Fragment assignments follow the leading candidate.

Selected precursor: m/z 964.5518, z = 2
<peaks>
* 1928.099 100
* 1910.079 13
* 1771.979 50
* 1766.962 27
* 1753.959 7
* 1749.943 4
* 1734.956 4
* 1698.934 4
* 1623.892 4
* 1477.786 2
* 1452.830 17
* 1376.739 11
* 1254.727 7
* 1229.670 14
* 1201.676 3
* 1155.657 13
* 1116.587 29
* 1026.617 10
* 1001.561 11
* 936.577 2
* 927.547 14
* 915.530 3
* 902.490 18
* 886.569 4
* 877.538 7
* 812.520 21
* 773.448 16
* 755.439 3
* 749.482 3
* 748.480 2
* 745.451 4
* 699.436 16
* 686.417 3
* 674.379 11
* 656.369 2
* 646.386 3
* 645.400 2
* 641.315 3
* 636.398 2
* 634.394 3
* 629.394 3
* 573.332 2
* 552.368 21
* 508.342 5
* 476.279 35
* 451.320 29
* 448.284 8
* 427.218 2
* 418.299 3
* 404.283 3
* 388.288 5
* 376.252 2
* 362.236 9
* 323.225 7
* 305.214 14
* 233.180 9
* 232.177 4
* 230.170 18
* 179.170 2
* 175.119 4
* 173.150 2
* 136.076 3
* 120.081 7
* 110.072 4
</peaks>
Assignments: 451.32 -> y1 +K(tmtpro) | 552.37 -> y2 +T | 699.44 -> y3 +F | 812.52 -> y4 +L | 927.55 -> y5 +D | 1026.62 -> y6 +V | 1155.66 -> y7 +E | 1254.73 -> y8 +V | 1452.83 -> y10 +PT | 362.24 -> b1 +(tmtpro)-G | 476.28 -> b2 +N | 573.33 -> b3 +P | 674.38 -> b4 +T | 773.45 -> b5 +V | 902.49 -> b6 +E | 1001.56 -> b7 +V | 1116.59 -> b8 +D | 1229.67 -> b9 +L | 1376.74 -> b10 +F | 1477.79 -> b11 +T | 656.37 -> b4-H2O | 755.44 -> b5-H2O | 448.28 -> a2 | 646.39 -> a4 | 745.45 -> a5 | 1201.68 -> a9 | 1928.10 -> precursor | 427.22 -> internal-PTVE | 641.32 -> internal-PTVEVD | 120.08 -> imm. F | 305.21 -> cleaved tag
Possible sequences:
#1 (tmtpro)-GNPTVEVDLFTK(tmtpro) - secure
Formula: C75[13C]14H144N16[15N]4O26
Calculated monoisotopic mass: 1927.0912 Da
Explained intensity: 67%
Bonds covered: 11 of 11
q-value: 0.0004
Organism: Python bivittatus
Observed mass: 1927.089 Da
Residues the ladder does not order: none

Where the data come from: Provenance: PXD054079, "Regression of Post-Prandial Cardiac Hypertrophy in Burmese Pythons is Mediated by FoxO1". Source species: Python bivittatus. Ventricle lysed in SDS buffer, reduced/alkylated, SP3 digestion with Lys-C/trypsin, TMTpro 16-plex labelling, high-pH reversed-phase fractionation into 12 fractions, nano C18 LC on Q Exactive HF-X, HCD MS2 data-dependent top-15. Sample conditions: material: heart ventricle tissue; mixed: pooled feeding timepoints (TMT multiplex). enzyme=trypsin. Instrument of acquisition: Q Exactive HF-X. Fragment peaks have been charge-reduced to 1+ wherever their charge could be determined.